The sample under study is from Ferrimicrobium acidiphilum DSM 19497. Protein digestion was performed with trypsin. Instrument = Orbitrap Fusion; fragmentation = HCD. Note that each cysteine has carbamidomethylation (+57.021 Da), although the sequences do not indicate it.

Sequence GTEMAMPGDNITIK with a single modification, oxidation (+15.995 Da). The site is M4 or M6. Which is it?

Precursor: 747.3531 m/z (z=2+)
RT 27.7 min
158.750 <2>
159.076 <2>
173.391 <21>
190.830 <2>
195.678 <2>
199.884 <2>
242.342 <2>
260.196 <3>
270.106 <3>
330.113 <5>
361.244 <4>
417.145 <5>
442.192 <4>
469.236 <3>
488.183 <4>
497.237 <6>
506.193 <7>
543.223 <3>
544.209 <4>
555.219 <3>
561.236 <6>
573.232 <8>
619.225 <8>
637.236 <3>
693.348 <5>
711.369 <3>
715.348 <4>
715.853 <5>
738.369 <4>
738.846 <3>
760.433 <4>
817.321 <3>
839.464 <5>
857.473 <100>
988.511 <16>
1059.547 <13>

A modification at M4 accounts for b5 at 506.193, y9 at 988.511 and y10 at 1059.547, whereas one at M6 does not. The site is M4: GTEM[+15.9949]AMPGDNITIK.

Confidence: very high, 99%
Peak annotations:
- 260.196: y2 +IK
- 361.244: y3 +T
- 857.473: y8
- 988.511: y9 +M
- 1059.547: y10 +A
- 159.076: b2 +GT
- 506.193: b5 +EM[+15.9949]A
- 637.236: b6 +M
- 839.464: y8-18
- 270.106: b3-18
- 417.145: b4-18
- 442.192: b5-64
- 488.183: b5-18
- 573.232: b6-64
- 619.225: b6-18
- 715.348: prec-64(2+)
- 738.846: prec-17(2+)
- 497.237: internal PGDNI
- 715.853: prec-64(2+) M+1